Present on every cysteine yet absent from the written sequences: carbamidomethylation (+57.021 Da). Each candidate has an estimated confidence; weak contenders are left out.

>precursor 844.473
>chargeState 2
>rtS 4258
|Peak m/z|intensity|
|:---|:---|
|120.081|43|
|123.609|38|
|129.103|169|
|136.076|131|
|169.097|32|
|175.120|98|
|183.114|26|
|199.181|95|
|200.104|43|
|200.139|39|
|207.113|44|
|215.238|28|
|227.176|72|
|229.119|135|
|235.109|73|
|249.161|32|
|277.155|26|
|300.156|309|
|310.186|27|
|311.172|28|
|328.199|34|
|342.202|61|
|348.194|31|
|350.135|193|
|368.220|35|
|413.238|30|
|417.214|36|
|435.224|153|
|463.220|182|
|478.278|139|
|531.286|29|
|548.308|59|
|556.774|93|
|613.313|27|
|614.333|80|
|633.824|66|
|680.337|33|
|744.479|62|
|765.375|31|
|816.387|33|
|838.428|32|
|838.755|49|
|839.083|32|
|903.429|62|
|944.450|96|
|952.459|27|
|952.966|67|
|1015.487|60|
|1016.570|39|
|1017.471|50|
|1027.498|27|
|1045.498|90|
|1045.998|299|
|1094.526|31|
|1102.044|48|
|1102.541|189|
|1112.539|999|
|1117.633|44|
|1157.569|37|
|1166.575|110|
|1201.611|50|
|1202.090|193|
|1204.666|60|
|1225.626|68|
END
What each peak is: 175.120: y1 | 744.479: y6 | 1016.570: y9 | 1117.633: y10 | 1204.666: y11 | 227.176: b2 | 944.450: b9 | 199.181: a2 | 120.081: immonium F
Ranked matches:
1) LIEQSTGNTPIFVIR: 90%
Modified residues: none
Chemical formula: C76H126N20O23
Theoretical neutral mass: 1686.9305 Da
Cleavages seen: 6 of 14
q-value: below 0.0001
Protein match: UDP-glucose 6-dehydrogenase (Esi_0051_0113, D7G3K4)
Position in protein: 96-110
Precursor neutral mass: 1686.931 Da
Stretches of unproven order: E3-Q4, G7-T9, P10-I14

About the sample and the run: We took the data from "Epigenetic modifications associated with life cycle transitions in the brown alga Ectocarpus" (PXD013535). The sample under study is from Ectocarpus siliculosus. Experimental condition: strain: Ec32; material: histones from isolated nuclei; extract: acid-extracted histones, SDS-PAGE gel band, protease digest. The sample was digested using trypsin. MS2 spectra: HCD, acquired on Q Exactive HF-X.